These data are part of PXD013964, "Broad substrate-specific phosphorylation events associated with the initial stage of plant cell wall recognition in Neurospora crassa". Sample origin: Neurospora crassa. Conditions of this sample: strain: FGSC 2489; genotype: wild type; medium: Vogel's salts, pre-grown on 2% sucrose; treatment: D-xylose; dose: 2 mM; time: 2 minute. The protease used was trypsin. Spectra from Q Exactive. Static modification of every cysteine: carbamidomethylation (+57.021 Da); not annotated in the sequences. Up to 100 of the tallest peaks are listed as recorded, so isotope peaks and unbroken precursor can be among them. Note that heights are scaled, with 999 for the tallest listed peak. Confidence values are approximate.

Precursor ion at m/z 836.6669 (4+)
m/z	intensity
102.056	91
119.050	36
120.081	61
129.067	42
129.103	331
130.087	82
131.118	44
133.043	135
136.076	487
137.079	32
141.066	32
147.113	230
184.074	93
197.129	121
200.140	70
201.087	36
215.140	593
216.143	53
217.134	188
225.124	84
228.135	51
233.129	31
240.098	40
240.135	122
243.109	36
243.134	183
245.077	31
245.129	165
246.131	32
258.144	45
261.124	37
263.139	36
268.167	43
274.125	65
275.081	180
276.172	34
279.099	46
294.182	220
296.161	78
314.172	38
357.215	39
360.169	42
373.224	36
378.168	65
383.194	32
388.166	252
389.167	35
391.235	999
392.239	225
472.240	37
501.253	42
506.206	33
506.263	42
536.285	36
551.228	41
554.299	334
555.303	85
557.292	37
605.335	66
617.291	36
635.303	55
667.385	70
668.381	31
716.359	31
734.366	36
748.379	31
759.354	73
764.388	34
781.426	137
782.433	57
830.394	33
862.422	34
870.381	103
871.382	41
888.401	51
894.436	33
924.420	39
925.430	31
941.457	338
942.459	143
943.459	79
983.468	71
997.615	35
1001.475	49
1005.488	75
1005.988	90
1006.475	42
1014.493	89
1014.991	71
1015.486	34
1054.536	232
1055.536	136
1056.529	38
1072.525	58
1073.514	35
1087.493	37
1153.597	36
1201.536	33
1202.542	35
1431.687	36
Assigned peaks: 147.11 y1 +K, 294.18 y2 +F, 391.24 y3 +P, 554.30 y4 +Y, 667.39 y5 +L, 781.43 y6 +N, 941.46 y7 +C, 1054.54 y8 +I, 1153.60 y9 +V, 1431.69 y11 +DY, 716.36 y11²⁺, 243.13 b2 +EL, 314.17 b3 +A, 888.40 b8, 1001.48 b9 +L, 501.25 b9²⁺, 1072.53 b10 +A, 1201.54 b11 +E, 1014.49 b18²⁺, 129.10 y1-H2O, 130.09 y1-NH3, 276.17 y2-H2O, 373.22 y3-H2O, 536.29 y4-H2O, 764.39 y6-NH3, 924.42 y7-NH3, 225.12 b2-H2O, 296.16 b3-H2O, 383.19 b4-H2O, 870.38 b8-H2O, 983.47 b9-H2O, 1005.49 b18-H2O²⁺, 1087.49 b19-NH3²⁺, 102.06 a1, 215.14 a2, 200.14 internal-NI-CO, 201.09 internal-AE, 217.13 internal-PF-CO, 228.14 internal-NI, 233.13 internal-YP-CO, 240.14 internal-EK-H2O, 243.11 internal-QN, 245.08 internal-DE, 245.13 internal-PF, 258.14 internal-EK, 261.12 internal-YP, 263.14 internal-YV, 274.13 internal-IC, 275.08 internal-CN, 279.10 internal-DY, 357.22 internal-KDL, 378.17 internal-VDY, 388.17 internal-ICN, 472.24 internal-EKVD, 506.26 internal-KVDY, 551.23 internal-CNLY, 120.08 imm F, 133.04 imm C(cam), 136.08 imm Y, 137.08 imm Y+i, 216.14 a2+i, 246.13 internal-PF+i, 389.17 internal-ICN+i, 392.24 y3+i, 555.30 y4+i, 782.43 y6+i, 871.38 b8-H2O+i, 925.43 y7-NH3+i, 942.46 y7+i, 943.46 y7+2i, 1005.99 b18-H2O²⁺+i, 1014.99 b18²⁺+i, 1015.49 b18²⁺+2i, 1055.54 y8+i, 1202.54 b11+i
Top candidate: ELASDEKDLAEQNIEKVDYVICNLYPFK (99%)
Mods: only the fixed ones
Molecular formula: C149H231N35O50S
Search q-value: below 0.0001
Protein: Bifunctional purine biosynthesis protein (ad-5, Q7SDI1)
Protein positions: 81-108
Observed mass: 3342.638 Da
Residues the ladder does not order: E1-L2, S4-D8, Q12-V17